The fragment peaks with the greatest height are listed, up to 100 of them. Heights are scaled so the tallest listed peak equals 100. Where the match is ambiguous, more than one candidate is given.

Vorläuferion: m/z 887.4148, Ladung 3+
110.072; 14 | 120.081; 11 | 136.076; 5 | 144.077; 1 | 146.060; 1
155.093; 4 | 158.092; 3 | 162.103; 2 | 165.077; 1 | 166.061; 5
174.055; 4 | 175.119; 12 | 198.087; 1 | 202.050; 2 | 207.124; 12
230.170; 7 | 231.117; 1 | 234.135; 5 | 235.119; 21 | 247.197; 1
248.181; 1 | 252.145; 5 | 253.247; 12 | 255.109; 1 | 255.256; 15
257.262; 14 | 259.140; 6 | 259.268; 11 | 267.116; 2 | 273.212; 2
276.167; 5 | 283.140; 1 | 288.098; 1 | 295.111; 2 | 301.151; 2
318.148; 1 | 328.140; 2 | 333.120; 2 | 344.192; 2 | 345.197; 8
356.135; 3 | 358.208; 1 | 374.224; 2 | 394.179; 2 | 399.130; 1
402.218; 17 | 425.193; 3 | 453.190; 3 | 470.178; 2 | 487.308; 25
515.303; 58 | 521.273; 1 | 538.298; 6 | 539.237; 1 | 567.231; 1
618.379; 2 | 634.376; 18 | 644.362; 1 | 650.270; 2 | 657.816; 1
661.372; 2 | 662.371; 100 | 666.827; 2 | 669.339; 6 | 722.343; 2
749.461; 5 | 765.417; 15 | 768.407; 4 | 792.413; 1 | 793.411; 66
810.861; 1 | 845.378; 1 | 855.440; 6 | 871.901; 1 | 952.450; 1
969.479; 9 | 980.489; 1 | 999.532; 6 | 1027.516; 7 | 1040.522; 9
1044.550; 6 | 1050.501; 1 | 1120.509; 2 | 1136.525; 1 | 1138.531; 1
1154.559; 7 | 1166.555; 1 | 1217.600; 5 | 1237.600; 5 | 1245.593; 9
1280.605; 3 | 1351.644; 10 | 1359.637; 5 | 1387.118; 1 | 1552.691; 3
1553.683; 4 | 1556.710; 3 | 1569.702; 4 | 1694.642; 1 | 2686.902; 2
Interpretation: (+229.16)-DGIFMPHW(+31.99)NM(+15.99)NANSVMYVTR (probable, 90%)
Mods: a TMT 6/10/11-plex tag on the N-terminus, dioxidation on W8 and oxidation on M10
Formula: C113[13C]4H175N30[15N]O34S3
Calculated monoisotopic mass: 2659.2184 Da
Precursor error: +1.6 ppm
Precursor neutral mass: 2659.223 Da
Order not fixed by the main ion series: P6-H7, Y17-V18
Assigned peaks: {"110.072": "H immonium", "120.081": "F immonium", "136.076": "Y immonium", "158.092": "y1-NH3", "175.119": "y1", "207.124": "PH-CO internal", "230.170": "cleaved tag", "231.117": "VM internal", "235.119": "PH internal", "259.140": "y2-NH3", "267.116": "MY-CO internal", "276.167": "y2", "283.140": "NSV-H2O internal", "295.111": "MY internal", "301.151": "NSV internal", "318.148": "SVM internal", "328.140": "HW(+31.99)-CO internal", "333.120": "W(+31.99)N internal", "345.197": "b1", "356.135": "HW(+31.99) internal", "358.208": "y3-NH3", "374.224": "a2", "394.179": "VMY internal", "402.218": "b2", "453.190": "PHW(+31.99) internal", "470.178": "HW(+31.99)N internal", "487.308": "a3", "515.303": "b3", "521.273": "y4-NH3", "538.298": "y4", "567.231": "PHW(+31.99)N internal", "634.376": "a4", "644.362": "b4-H2O", "662.371": "b4", "669.339": "y5", "765.417": "a5", "768.407": "y6", "793.411": "b5", "810.861": "b11²⁺", "855.440": "y7", "952.450": "y8-NH3", "969.479": "y8", "999.532": "a7", "1027.516": "b7", "1040.522": "y9", "1154.559": "y10", "1217.600": "a8", "1237.600": "y11-CH4SO", "1245.593": "b8", "1351.644": "y12-CH4SO", "1359.637": "b9", "1556.710": "b11-CH4SO", "1569.702": "y13-CH4SO"}

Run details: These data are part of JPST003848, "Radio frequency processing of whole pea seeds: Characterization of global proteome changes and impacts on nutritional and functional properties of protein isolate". The sample was sourced from Lathyrus oleraceus subsp. oleraceus. Experimental condition: material: seed protein isolate. The protein sample was treated with trypsin for digestion. The experiment used Q Exactive as its mass spectrometer.